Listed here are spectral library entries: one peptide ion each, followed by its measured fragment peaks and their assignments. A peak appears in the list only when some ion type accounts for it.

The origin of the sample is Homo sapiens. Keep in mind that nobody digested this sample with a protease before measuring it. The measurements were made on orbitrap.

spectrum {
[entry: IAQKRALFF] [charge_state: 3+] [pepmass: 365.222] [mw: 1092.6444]
120.0807=100 [Imm-F]
157.1335=7 [a_2]
166.0862=22 [y_1]
185.1283=4 [b_2]
313.1555=2 [y_2]
469.3257=2 [int. KRAL]
484.2987=2 [int. AQKR]
569.3892=3 [a_5]
580.3571=2 [b_5-NH3]
597.3818=9 [b_5]
640.4245=23 [a_6]
651.3947=2 [b_6-NH3]
653.3742=2 [y_5]
668.4199=13 [b_6]
781.4683=4 [y_6]
}
Probability correct: 0.99

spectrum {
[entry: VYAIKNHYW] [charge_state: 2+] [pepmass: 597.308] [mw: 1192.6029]
110.0713=12 [Imm-H]
136.0756=100 [Imm-Y]
159.0914=8 [Imm-W]
205.0973=7 [y_1]
235.1443=30 [a_2]
263.1394=22 [b_2]
334.1762=6 [b_3]
368.1606=7 [y_2]
380.2040=4 [int. KNH]
415.1714=5 [int. NHY]
505.2199=4 [y_3]
543.2666=4 [int. KNHY]
860.4404=4 [y_6]
931.4778=6 [y_7]
}
Probability correct: 0.99

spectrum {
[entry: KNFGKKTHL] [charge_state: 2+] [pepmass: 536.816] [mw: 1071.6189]
110.0714=100 [Imm-H]
120.0809=28 [Imm-F]
226.1190=35 [b_2-NH3]
243.1452=20 [b_2]
251.1504=18 [y_2-H2O]
269.1612=84 [y_2]
370.2086=39 [y_3]
372.2032=15 [b_3-H2O]
462.2676=54 [b_8-H2O²⁺]
462.7589=25 [b_8-NH3²⁺]
498.3036=27 [y_4]
575.3301=33 [b_5]
683.4200=62 [y_6]
830.4879=78 [y_7]
913.5375=21 [a_8]
927.5079=20 [y_8-NH3]
941.5339=61 [b_8]
944.5334=88 [y_8]
}
Probability correct: 0.99